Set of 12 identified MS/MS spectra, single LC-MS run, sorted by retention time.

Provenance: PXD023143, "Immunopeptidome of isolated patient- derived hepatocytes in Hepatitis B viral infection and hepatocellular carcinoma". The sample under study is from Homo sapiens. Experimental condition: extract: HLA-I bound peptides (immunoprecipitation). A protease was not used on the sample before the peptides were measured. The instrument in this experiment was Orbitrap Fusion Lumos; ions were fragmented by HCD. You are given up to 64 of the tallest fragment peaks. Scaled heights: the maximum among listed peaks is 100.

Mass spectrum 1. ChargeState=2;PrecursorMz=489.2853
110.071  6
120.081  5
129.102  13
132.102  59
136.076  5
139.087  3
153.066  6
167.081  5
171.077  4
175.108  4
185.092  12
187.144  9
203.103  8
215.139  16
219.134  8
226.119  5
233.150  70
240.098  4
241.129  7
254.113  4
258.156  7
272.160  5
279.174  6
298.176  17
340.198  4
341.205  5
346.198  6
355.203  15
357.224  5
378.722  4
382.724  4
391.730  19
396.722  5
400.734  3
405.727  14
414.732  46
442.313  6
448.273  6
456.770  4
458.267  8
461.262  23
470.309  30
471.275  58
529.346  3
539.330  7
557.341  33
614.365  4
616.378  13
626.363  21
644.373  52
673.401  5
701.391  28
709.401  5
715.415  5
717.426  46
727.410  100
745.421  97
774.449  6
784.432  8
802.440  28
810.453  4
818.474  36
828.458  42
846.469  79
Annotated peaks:
| m/z | ion |
|---|---|
| 132.102 | y1 |
| 233.150 | y2 |
| 258.156 | b2 |
| 357.224 | b3 |
| 470.309 | b4 |
| 557.341 | b5 |
| 279.174 | b5²⁺ |
| 644.373 | b6 |
| 745.421 | b7 |
| 846.469 | b8 |
| 215.139 | y2-H2O |
| 241.129 | b2-NH3 |
| 340.198 | b3-NH3 |
| 539.330 | b5-H2O |
| 626.363 | b6-H2O |
| 727.410 | b7-H2O |
| 828.458 | b8-H2O |
| 414.732 | b8-H2O²⁺ |
| 442.313 | a4 |
| 529.346 | a5 |
| 616.378 | a6 |
| 717.426 | a7 |
| 818.474 | a8 |
| 175.108 | internal TT-CO |
| 185.092 | internal TT-H2O |
| 203.103 | internal TT |
What it could be: {"TRVLSSTTL": "near certain"}
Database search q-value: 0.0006; Observed mass: 976.556 Da

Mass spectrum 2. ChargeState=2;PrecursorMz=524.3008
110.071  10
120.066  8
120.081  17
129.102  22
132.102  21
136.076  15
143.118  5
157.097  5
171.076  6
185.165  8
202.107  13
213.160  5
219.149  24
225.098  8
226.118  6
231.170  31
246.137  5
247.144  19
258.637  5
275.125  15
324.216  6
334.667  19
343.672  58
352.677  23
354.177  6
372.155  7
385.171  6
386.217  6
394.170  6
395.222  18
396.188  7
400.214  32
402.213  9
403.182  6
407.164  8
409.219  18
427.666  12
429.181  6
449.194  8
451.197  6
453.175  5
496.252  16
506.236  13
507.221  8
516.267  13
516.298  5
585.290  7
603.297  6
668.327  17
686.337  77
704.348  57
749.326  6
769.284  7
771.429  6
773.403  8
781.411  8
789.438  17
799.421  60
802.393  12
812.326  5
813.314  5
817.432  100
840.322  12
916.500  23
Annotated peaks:
| m/z | ion |
|---|---|
| 132.102 | y1 |
| 231.170 | y2 |
| 275.125 | b2 |
| 403.182 | b3 |
| 516.267 | b4 |
| 258.637 | b4²⁺ |
| 603.297 | b5 |
| 704.348 | b6 |
| 352.677 | b6²⁺ |
| 817.432 | b7 |
| 409.219 | b7²⁺ |
| 916.500 | b8 |
| 213.160 | y2-H2O |
| 385.171 | b3-H2O |
| 585.290 | b5-H2O |
| 686.337 | b6-H2O |
| 343.672 | b6-H2O²⁺ |
| 799.421 | b7-H2O |
| 400.214 | b7-H2O²⁺ |
| 789.438 | a7 |
| 110.071 | immonium H |
What it could be: {"HHQLSTLVL": "near certain"}
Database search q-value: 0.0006; Observed mass: 1046.587 Da

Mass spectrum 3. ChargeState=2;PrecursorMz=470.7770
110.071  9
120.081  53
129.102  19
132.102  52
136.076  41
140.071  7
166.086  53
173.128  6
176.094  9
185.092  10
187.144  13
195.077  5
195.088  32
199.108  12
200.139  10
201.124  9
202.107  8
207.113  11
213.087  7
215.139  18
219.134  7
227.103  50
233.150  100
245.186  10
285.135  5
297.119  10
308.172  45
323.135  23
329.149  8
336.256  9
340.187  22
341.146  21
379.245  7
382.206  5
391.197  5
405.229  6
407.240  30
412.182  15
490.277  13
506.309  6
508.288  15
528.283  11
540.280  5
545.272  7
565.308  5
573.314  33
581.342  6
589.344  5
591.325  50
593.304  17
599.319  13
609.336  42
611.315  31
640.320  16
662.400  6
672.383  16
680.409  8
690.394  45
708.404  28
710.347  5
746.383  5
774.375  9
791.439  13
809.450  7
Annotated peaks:
| m/z | ion |
|---|---|
| 132.102 | y1 |
| 233.150 | y2 |
| 195.088 | b2 |
| 308.172 | b3 |
| 407.240 | b4 |
| 508.288 | b5 |
| 609.336 | b6 |
| 708.404 | b7 |
| 809.450 | b8 |
| 405.229 | b8²⁺ |
| 215.139 | y2-H2O |
| 490.277 | b5-H2O |
| 591.325 | b6-H2O |
| 690.394 | b7-H2O |
| 791.439 | b8-H2O |
| 379.245 | a4 |
| 581.342 | a6 |
| 680.409 | a7 |
| 173.128 | internal VT-CO |
| 201.124 | internal VT |
| 110.071 | immonium H |
What it could be: {"GHLVTTVTL": "near certain"}
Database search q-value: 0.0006; Observed mass: 939.539 Da

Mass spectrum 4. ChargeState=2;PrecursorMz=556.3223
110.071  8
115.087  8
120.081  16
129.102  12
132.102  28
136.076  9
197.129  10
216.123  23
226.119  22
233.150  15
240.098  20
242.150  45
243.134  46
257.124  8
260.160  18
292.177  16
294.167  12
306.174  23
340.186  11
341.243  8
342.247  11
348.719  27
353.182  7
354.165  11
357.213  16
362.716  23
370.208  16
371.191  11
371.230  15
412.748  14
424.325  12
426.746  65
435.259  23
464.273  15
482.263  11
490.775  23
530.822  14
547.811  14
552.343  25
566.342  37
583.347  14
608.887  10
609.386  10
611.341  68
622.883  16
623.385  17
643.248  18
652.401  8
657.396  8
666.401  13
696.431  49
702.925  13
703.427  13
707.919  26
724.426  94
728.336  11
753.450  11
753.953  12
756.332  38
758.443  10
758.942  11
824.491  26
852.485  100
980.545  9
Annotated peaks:
| m/z | ion |
|---|---|
| 132.102 | y1 |
| 260.160 | y2 |
| 294.167 | b2 |
| 464.273 | b4 |
| 611.341 | b5 |
| 306.174 | b5²⁺ |
| 724.426 | b6 |
| 362.716 | b6²⁺ |
| 852.485 | b7 |
| 426.746 | b7²⁺ |
| 980.545 | b8 |
| 490.775 | b8²⁺ |
| 242.150 | y2-H2O |
| 243.134 | y2-NH3 |
| 370.208 | y3-H2O |
| 371.191 | y3-NH3 |
| 482.263 | b8-NH3²⁺ |
| 583.347 | a5 |
| 696.431 | a6 |
| 824.491 | a7 |
| 547.811 | parent-NH3²⁺ |
| 257.124 | internal QQ |
| 110.071 | immonium H |
| 120.081 | immonium F |
What it could be: {"HRGLFIQQL": "near certain"}
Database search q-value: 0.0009; Observed mass: 1110.630 Da

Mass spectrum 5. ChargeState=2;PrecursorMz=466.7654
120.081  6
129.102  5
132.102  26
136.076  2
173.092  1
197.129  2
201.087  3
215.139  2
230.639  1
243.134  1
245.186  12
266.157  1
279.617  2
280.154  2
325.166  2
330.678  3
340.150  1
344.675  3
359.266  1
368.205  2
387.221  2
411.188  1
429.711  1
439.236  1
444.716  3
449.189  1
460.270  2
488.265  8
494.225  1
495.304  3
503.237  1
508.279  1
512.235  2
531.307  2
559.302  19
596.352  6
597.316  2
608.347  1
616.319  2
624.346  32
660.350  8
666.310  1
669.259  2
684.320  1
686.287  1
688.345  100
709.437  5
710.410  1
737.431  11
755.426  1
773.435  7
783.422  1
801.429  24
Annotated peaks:
| m/z | ion |
|---|---|
| 132.102 | y1 |
| 245.186 | y2 |
| 488.265 | b4 |
| 559.302 | b5 |
| 280.154 | b5²⁺ |
| 688.345 | b6 |
| 344.675 | b6²⁺ |
| 801.429 | b7 |
| 495.304 | b5-CH4SO |
| 624.346 | b6-CH4SO |
| 737.431 | b7-CH4SO |
| 783.422 | b7-H2O |
| 460.270 | a4 |
| 531.307 | a5 |
| 660.350 | a6 |
| 773.435 | a7 |
| 173.092 | internal AE-CO |
| 201.087 | internal AE |
| 215.139 | internal EL-CO |
| 243.134 | internal EL |
What it could be: {"M(+15.99)RALAELL": "near certain"}
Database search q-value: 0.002; Observed mass: 931.516 Da

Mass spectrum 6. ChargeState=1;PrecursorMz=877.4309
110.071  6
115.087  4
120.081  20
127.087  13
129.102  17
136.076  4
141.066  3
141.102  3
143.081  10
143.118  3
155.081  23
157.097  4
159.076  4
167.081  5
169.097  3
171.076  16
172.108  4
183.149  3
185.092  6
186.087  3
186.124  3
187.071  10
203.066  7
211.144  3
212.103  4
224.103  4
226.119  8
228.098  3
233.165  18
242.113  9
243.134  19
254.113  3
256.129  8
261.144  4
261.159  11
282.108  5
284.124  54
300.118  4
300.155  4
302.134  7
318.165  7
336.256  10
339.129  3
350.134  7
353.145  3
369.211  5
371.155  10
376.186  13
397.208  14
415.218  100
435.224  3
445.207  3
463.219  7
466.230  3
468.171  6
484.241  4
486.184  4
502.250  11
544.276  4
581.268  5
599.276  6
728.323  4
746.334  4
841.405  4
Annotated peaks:
| m/z | ion |
|---|---|
| 261.144 | y2 |
| 318.165 | y3 |
| 415.218 | y4 |
| 502.250 | y5 |
| 261.159 | b2 |
| 376.186 | b3 |
| 463.219 | b4 |
| 746.334 | b7 |
| 243.134 | y2-H2O |
| 300.155 | y3-H2O |
| 397.208 | y4-H2O |
| 484.241 | y5-H2O |
| 445.207 | b4-H2O |
| 599.276 | b6-H2O |
| 728.323 | b7-H2O |
| 233.165 | a2 |
| 435.224 | a4 |
| 224.103 | internal SPG-H2O |
| 242.113 | internal SPG |
| 282.108 | internal DSP-H2O |
| 284.124 | internal PGE |
| 300.118 | internal DSP |
| 350.134 | internal FDS |
| 371.155 | internal SPGE |
| 120.081 | immonium F |
What it could be: {"LFDSPGEL": "near certain"}
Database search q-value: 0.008; Observed mass: 876.424 Da

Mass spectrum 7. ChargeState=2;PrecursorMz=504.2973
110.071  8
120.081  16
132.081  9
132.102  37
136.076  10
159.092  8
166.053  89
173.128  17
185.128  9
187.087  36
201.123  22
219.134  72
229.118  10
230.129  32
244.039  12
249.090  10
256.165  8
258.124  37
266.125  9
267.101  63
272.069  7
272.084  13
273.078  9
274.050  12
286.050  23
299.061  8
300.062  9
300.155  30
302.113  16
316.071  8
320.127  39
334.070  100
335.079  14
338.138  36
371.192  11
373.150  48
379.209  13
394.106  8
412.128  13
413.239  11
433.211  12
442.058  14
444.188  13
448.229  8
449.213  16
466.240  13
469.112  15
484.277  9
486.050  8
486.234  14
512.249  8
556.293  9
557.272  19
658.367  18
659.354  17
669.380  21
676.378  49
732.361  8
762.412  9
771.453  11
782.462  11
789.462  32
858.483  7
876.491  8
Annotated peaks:
| m/z | ion |
|---|---|
| 132.102 | y1 |
| 219.134 | y2 |
| 266.125 | b2 |
| 379.209 | b3 |
| 466.240 | b4 |
| 676.378 | b6 |
| 789.462 | b7 |
| 876.491 | b8 |
| 201.123 | y2-H2O |
| 448.229 | b4-H2O |
| 449.213 | b4-NH3 |
| 658.367 | b6-H2O |
| 659.354 | b6-NH3 |
| 771.453 | b7-H2O |
| 858.483 | b8-H2O |
| 110.071 | immonium H |
What it could be: {"QHLSPLLSL": "near certain"}
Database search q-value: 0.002; Observed mass: 1006.580 Da
Further peaks fit a co-eluting peptide: AWDIAIATM(+15.99)/2 at m/z 504.25, with y1 166.053, b2 258.124, y2 267.101, y3 338.138, b3 373.150, b4 486.234, b5 557.272

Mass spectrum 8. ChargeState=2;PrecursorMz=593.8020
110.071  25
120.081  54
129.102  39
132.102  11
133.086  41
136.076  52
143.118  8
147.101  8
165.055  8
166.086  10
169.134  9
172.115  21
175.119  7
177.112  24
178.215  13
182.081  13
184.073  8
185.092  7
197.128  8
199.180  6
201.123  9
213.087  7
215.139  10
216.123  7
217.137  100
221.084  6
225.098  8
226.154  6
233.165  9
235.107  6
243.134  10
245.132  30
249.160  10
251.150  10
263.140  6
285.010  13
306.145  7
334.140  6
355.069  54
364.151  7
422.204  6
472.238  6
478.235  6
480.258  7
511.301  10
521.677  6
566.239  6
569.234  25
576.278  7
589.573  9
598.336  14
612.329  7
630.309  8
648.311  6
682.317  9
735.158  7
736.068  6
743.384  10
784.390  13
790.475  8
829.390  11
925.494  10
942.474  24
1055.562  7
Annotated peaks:
| m/z | ion |
|---|---|
| 182.081 | y1 |
| 569.234 | y4 |
| 682.317 | y5 |
| 829.390 | y6 |
| 942.474 | y7 |
| 1055.562 | y8 |
| 245.132 | b2 |
| 217.137 | a2 |
| 511.301 | internal IFIH |
| 110.071 | immonium H |
| 120.081 | immonium F |
| 136.076 | immonium Y |
What it could be: {"MIIFIHSYY": "near certain"}
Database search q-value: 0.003; Observed mass: 1185.589 Da

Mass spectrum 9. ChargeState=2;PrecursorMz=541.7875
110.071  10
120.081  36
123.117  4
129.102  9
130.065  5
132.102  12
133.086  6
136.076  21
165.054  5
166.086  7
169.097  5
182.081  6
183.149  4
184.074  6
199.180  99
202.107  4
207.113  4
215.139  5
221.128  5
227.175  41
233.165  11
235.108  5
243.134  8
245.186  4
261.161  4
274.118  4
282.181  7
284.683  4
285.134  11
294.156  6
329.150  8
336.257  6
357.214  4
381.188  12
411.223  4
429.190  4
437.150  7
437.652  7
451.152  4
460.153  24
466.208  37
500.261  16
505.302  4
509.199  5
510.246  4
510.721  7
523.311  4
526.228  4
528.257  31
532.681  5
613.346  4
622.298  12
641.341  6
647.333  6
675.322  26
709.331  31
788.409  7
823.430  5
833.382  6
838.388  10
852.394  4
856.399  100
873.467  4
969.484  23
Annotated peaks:
| m/z | ion |
|---|---|
| 182.081 | y1 |
| 329.150 | y2 |
| 466.208 | y3 |
| 622.298 | y5 |
| 709.331 | y6 |
| 856.399 | y7 |
| 969.484 | y8 |
| 227.175 | b2 |
| 838.388 | y7-H2O |
| 199.180 | a2 |
| 207.113 | internal FS-CO |
| 233.165 | internal LF-CO |
| 235.108 | internal FS |
| 261.161 | internal LF |
| 285.134 | internal HF |
| 294.156 | internal GVH |
| 381.188 | internal SGVH |
| 110.071 | immonium H |
| 120.081 | immonium F |
| 136.076 | immonium Y |
What it could be: {"ILFSGVHFY": "near certain"}
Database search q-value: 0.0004; Observed mass: 1081.560 Da

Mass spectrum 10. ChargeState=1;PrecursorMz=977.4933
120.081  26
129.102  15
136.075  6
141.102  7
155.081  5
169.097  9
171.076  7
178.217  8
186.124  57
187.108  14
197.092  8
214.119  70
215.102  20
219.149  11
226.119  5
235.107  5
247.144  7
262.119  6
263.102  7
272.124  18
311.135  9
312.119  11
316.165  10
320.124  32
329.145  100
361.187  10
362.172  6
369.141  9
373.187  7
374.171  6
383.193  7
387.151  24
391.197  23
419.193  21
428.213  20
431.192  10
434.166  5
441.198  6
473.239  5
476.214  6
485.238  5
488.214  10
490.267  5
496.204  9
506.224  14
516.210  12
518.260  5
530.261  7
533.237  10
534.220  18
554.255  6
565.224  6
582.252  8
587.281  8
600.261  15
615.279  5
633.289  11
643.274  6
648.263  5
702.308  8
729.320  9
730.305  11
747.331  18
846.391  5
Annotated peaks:
| m/z | ion |
|---|---|
| 214.119 | b2 |
| 329.145 | b3 |
| 428.213 | b4 |
| 485.238 | b5 |
| 600.261 | b6 |
| 747.331 | b7 |
| 846.391 | b8 |
| 582.252 | b6-H2O |
| 729.320 | b7-H2O |
| 730.305 | b7-NH3 |
| 186.124 | a2 |
| 187.108 | internal VD-CO |
| 215.102 | internal VD |
| 219.149 | internal FV-CO |
| 235.107 | internal DF-CO |
| 247.144 | internal FV |
| 263.102 | internal DF |
| 272.124 | internal DVG |
| 320.124 | internal GDF |
| 362.172 | internal DFV |
| 387.151 | internal DVGD |
| 419.193 | internal VGDF |
| 120.081 | immonium F |
What it could be: {"NVDVGDFVL": "near certain"}
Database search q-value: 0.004; Observed mass: 976.486 Da

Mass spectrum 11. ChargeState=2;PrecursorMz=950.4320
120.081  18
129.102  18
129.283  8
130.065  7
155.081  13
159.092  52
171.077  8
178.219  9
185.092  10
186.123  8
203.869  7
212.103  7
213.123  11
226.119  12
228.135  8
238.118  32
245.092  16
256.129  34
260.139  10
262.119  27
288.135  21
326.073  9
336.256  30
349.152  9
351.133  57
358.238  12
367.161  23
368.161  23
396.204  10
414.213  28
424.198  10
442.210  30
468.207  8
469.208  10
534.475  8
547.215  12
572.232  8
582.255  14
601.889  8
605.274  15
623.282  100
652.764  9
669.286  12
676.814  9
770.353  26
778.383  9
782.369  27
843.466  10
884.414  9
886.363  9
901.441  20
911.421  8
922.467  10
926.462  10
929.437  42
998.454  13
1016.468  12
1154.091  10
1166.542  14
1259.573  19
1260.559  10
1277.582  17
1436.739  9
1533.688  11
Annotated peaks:
| m/z | ion |
|---|---|
| 368.161 | y2 |
| 469.208 | y3 |
| 623.282 | y5 |
| 770.353 | y6 |
| 262.119 | b2 |
| 349.152 | b3 |
| 1277.582 | b12 |
| 605.274 | y5-H2O |
| 1533.688 | y14-H2O |
| 245.092 | b2-NH3 |
| 1259.573 | b12-H2O |
| 1260.559 | b12-NH3 |
| 238.118 | internal PGT-H2O |
| 256.129 | internal PGT |
| 367.161 | internal PPGD |
| 442.210 | internal PGTW |
| 468.207 | internal PPGDT |
| 572.232 | internal PGDTNS |
| 582.255 | internal PPGDTN |
| 120.081 | immonium F |
| 159.092 | immonium W |
What it could be: {"NFSPPGDTNSLFPGTWY": "very likely"}
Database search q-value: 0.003; Observed mass: 1898.849 Da

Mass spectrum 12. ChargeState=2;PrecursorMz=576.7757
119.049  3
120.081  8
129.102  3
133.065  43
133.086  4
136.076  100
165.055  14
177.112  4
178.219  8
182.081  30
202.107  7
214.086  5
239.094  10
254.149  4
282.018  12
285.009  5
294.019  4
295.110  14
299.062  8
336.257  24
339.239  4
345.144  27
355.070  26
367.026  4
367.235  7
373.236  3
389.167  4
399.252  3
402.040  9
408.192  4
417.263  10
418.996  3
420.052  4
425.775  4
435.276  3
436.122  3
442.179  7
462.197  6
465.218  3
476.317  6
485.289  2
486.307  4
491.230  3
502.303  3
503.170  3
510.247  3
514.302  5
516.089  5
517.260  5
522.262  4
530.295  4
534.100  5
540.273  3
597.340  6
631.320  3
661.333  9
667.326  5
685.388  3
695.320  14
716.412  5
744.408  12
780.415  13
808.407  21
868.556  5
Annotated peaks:
| m/z | ion |
|---|---|
| 182.081 | y1 |
| 345.144 | y2 |
| 295.110 | b2 |
| 442.179 | b3 |
| 695.320 | b6 |
| 808.407 | b7 |
| 631.320 | b6-CH4SO |
| 744.408 | b7-CH4SO |
| 667.326 | a6 |
| 780.415 | a7 |
| 254.149 | internal PVG |
| 367.235 | internal PVGL |
| 491.230 | internal M(+15.99)FPV |
| 530.295 | internal PVGLY |
| 120.081 | immonium F |
| 136.076 | immonium Y |
What it could be: {"FM(+15.99)FPVGLYY": "near certain"}
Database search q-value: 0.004; Observed mass: 1151.537 Da